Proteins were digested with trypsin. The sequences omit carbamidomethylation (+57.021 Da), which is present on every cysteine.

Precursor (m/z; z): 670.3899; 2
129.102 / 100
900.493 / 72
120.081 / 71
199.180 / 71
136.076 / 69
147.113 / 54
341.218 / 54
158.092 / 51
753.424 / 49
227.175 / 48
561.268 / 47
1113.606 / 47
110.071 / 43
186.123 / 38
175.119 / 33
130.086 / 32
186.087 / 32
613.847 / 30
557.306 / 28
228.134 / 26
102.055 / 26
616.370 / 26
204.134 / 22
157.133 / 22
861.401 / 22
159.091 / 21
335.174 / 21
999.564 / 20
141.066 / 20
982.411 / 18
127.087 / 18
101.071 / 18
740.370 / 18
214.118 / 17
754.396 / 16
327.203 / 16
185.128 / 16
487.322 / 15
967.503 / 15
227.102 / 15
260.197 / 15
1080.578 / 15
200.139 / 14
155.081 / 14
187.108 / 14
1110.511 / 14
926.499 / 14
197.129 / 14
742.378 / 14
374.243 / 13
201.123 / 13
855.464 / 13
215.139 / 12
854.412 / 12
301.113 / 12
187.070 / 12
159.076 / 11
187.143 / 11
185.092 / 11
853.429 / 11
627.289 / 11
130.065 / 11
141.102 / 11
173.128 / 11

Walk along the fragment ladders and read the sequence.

A precursor at m/z 670.3899 with charge 2+ means a neutral mass of 1338.765 Da.

Series: y; read from: C-terminus; start: water plus a proton (19.018):
y1 147.113: +128.095 = K
y2 260.197: +113.084 = L/I
y3 374.243: +114.046 = N
y4 487.322: +113.079 = L/I
y5 616.370: +129.048 = E
y6 753.424: +137.054 = H
y7 900.493: +147.069 = F
y8 999.564: +99.071 = V
y9 1113.606: +114.042 = N
What remains between the final y ion and the whole peptide (MH+)? 226.17 = tentatively L/I + L/I

b series read N-terminus first; origin at a proton (1.007):
b2 227.175: +226.168 = tentatively L/I + L/I
b3 341.218: +114.043 = N
b? 1080.578: +739.360 = a gap that this step does not resolve
Taking water and the last b ion from MH+ leaves 241.18 = perhaps K + L/I (order unknown)

Reading, N- to C-terminus: {226.168}NVFHELNLK (unresolved stretches are given as masses). L is written for L/I.

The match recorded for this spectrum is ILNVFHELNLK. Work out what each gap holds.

- IL: calculated 226.168, observed 226.168
The peptide's calculated mass is 1338.766 Da.

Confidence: near certain, 99%
Interpreted peaks:
m/z 102.055: E immonium
m/z 110.071: H immonium
m/z 120.081: F immonium
m/z 129.102: y1-H2O
m/z 130.086: y1-NH3
m/z 147.113: y1
m/z 186.123: internal NV-CO
m/z 199.180: a2
m/z 200.139: internal LN-CO
m/z 214.118: internal NV
m/z 227.175: b2
m/z 228.134: internal LN
m/z 260.197: y2
m/z 327.203: internal LNV
m/z 341.218: b3
m/z 374.243: y3
m/z 487.322: y4
m/z 557.306: y9^2+
m/z 613.847: y10^2+
m/z 616.370: y5
m/z 753.424: y6
m/z 900.493: y7
m/z 999.564: y8
m/z 1080.578: b9
m/z 1113.606: y9